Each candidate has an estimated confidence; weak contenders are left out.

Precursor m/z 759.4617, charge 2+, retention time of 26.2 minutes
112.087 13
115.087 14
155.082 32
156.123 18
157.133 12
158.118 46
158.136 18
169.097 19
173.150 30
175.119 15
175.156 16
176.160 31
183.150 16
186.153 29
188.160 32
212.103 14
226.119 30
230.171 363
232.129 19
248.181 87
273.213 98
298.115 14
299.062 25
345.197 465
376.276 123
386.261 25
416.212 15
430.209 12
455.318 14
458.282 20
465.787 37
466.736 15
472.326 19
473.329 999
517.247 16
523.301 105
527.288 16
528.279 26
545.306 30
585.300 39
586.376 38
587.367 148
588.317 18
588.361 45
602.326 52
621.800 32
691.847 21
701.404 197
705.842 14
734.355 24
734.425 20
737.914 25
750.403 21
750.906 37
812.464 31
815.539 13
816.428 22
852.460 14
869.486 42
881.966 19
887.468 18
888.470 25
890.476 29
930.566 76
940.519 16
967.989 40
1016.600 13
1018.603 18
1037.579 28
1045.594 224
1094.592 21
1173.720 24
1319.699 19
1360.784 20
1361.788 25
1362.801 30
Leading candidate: (+229.16)-N(+0.98)IK(+229.16)DDPK(+229.16) (0.99)
Modified residues: a TMT 6/10/11-plex tag on the N-terminus, deamidation on N1, a TMT 6/10/11-plex tag on K3 and a TMT 6/10/11-plex tag on K7
Chemical formula: C59[13C]12H119N12[15N]3O20
Calculated mass: 1516.9069 Da
Error: +1.3 ppm
Explained intensity: 66%
Taxon: Mus musculus
Residues whose order the peaks leave open: none
Peaks accounted for:
- 230.171: whole tag
- 345.197: b1
- 376.276: y1
- 455.318: y2-H2O
- 458.282: b2
- 465.787: b4^2
- 473.329: y2
- 523.301: b5^2
- 586.376: int(IK(+229.16)D)
- 587.367: y6^2
- 588.317: int(K(+229.16)DD)
- 588.361: y3
- 701.404: int(IK(+229.16)DD)
- 815.539: b3
- 930.566: b4
- 1045.594: b5
- 1173.720: y6

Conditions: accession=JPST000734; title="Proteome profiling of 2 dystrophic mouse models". The sample originates from Mus musculus. Proteolysis: trypsin. Recorded with HCD fragmentation (instrument: Q Exactive).